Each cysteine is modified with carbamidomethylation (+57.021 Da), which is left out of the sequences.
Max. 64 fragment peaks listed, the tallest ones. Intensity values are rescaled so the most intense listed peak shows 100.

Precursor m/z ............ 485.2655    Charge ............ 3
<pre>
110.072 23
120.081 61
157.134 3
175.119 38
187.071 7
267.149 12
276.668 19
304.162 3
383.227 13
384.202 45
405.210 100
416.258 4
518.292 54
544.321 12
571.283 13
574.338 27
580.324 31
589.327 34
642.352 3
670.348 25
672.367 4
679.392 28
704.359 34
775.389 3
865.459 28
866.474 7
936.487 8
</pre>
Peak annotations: immonium H at 110.072, immonium F at 120.081, y1 at 175.119, int. AD at 187.071, y2 at 304.162, b3 at 384.202, y3 at 405.210, y4 at 518.292, b5 at 580.324, y5 at 589.327, b6 at 679.392, y6 at 704.359, y7 at 775.389, b8 at 865.459, b9 at 936.487
Ranking:
#1 FVHPVVADALTER (confidence 99%)
Modifications: none
Chemical formula: C66H104N18O19
Calculated mass: 1452.7725 Da
Mass error: +1.5 ppm
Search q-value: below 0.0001
Protein match: Phosphopantetheine adenylyltransferase (coaD, Q88CQ7)
Protein positions: 144-156
Precursor neutral mass: 1452.775 Da

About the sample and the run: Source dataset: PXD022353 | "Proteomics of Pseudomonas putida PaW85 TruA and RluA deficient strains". The sample originates from Pseudomonas putida KT2440. The sample was digested using trypsin. The spectra were recorded on LTQ Orbitrap XL.